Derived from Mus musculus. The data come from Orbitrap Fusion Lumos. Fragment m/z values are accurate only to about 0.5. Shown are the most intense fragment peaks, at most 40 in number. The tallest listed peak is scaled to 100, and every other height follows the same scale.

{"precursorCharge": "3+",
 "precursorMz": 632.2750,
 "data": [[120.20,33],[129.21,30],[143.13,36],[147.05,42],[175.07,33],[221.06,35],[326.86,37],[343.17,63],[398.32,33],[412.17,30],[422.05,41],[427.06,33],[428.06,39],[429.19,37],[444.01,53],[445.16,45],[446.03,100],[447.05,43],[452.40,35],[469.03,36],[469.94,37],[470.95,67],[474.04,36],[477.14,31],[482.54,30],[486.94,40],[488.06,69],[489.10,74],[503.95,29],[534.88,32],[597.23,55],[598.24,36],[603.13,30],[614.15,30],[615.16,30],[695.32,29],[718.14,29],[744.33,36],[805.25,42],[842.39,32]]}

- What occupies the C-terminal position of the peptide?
  K, that is, lysine.

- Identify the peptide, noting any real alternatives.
  1. KEESEDSFTFGQS[+79.9663]PVK	very strong

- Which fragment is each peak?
  y(1)+ +K 147.05, y(3)+ +PV 343.17, y(6)+ +GQS[+79.9663] 695.32, y(7)+ +F 842.39, b(4)+ 474.04, b(5)+ +E 603.13, b(6)+ +D 718.14, b(7)+ +S 805.25, b(8)++ +F 477.14, y(4)-H3PO4+ 412.17, y(6)-H3PO4+ 597.23, y(7)-H3PO4+ 744.33, imm. F 120.20

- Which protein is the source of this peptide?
  S1 RNA-binding domain-containing protein 1 (Srbd1, Q497V5), residues 162 to 177.

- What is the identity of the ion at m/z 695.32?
  Peak m/z 695.32 -> y(6)+: the last 6 residues (GQSPVK), charge 1+.

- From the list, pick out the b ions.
  b4, b5, b6, b7 and b8.

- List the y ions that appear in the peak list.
  y1, y3, y6 and y7.